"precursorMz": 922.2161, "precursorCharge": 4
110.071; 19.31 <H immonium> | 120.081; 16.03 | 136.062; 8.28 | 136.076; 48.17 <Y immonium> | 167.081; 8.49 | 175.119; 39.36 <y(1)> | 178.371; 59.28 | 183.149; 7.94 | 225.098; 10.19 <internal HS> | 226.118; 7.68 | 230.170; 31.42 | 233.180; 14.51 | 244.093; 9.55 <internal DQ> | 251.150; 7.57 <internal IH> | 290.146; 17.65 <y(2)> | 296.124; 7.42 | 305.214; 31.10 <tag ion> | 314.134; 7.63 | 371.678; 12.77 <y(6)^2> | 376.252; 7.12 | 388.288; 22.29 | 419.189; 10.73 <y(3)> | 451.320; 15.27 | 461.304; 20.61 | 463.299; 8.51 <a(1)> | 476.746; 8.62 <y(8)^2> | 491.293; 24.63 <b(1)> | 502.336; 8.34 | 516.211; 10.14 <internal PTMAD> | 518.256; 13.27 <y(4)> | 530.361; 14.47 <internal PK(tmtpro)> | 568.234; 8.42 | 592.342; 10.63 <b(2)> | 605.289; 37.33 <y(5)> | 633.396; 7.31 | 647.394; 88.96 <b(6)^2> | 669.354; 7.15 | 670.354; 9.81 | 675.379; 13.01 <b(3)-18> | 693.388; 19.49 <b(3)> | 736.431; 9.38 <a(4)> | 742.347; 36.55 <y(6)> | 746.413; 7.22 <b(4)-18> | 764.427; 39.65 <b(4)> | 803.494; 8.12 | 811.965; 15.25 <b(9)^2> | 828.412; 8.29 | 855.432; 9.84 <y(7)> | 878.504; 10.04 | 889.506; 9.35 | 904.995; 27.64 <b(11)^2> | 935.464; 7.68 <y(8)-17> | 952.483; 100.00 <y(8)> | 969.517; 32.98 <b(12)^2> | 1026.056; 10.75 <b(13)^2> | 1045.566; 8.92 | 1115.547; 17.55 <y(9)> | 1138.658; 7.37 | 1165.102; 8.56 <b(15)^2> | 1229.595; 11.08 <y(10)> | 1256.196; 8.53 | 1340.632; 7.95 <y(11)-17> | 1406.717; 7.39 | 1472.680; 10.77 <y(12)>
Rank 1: (tmtpro)-WTTAPK(tmtpro)PTMADELYDQNYPIHSVEDR [confident]
PTMs: a TMTpro tag on the N-terminus and a TMTpro tag on K6
Theoretical neutral mass: 3684.8379 Da
Matched intensity: 70%
Cleavages seen: 21 of 25
From protein: Glycine amidinotransferase, mitochondrial (Gatm, Q9D964)
Protein positions: 210-235
Organism: Mus musculus
Precursor neutral mass: 3684.835 Da
Order not shown by the fragments: P5-K6, P7-M9, A10-D11

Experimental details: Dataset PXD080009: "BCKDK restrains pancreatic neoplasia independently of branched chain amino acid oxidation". The sample was prepared from Mus musculus. Mouse pancreas tissue from a KRAS G12D PanIN model was analysed to study the role of BCKDK and BCKDH complex loss in pancreatic neoplasia. Phosphopeptides were enriched and quantified with TMT 16-plex labelling. Conditions of this sample: material: pancreas tissue; extract: phosphopeptide enrichment (Fe-NTA). Digestion: trypsin. Peptides were fragmented with HCD and the spectra were recorded on Orbitrap Fusion Lumos.